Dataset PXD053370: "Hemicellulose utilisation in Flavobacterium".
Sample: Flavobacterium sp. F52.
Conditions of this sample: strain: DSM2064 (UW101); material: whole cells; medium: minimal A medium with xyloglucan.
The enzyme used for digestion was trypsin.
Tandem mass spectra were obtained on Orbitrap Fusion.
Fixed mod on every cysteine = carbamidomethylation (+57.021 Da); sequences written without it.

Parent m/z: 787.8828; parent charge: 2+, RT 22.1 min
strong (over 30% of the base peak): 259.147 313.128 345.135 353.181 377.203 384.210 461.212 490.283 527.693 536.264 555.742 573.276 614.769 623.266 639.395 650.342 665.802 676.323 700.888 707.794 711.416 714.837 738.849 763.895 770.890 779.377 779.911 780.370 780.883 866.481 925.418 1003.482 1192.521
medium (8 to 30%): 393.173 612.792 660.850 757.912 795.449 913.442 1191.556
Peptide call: VHFTSHSEFGDLAK - high
Modified residues: none | Theoretical neutral mass: 1573.7525 Da | Precursor error: -0.9 ppm | Backbone bonds with an ion: 4 of 13 | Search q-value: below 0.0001 | Precursor neutral mass: 1573.751 Da | Stretches of unproven order: V1-F3, T4-S5, H6-E8, F9-A13
Annotation: y6 650.342, y9 1003.482, y11 1191.556, b3 384.210, b8 925.418, b13++ 714.837, precursor-NH3++ 779.377